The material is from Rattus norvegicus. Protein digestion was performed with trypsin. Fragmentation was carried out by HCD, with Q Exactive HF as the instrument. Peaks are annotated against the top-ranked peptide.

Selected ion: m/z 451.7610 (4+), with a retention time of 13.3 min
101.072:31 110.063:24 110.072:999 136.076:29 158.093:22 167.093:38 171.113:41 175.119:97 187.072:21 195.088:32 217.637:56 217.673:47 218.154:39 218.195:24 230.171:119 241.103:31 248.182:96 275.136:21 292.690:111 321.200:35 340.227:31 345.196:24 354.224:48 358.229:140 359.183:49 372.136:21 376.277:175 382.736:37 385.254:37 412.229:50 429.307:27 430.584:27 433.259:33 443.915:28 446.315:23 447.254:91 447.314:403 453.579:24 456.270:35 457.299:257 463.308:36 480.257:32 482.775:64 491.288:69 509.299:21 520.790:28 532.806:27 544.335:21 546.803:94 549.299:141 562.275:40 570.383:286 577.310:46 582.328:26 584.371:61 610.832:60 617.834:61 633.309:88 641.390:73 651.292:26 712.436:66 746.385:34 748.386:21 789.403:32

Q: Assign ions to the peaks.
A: 101.072: imm(Q); 110.072: imm(H); 167.093: HG-28 internal; 187.072: GE internal; 195.088: HG internal; 230.171: whole tag; 292.690: y3(2+); 321.200: y4(2+); 354.224: b4(2+); 358.229: b1; 376.277: y1; 382.736: b5(2+); 412.229: y10(3+); 429.307: a2; 447.254: b6(2+); 447.314: y2; 456.270: y7(2+); 457.299: b2; 482.775: b7(2+); 520.790: y8(2+); 546.803: b8(2+); 549.299: y9(2+); 570.383: b3; 582.328: b9(2+); 584.371: y3; 610.832: b10(2+); 617.834: y10(2+); 641.390: y4; 712.436: y5

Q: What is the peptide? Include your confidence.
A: [TMT6plex]-QVLHGEAQAGHAK[TMT6plex] (confidence 99%)

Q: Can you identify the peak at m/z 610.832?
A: The peak at m/z 610.832 is b10(2+): the first 10 residues (QVLHGEAQAG), charge 2+.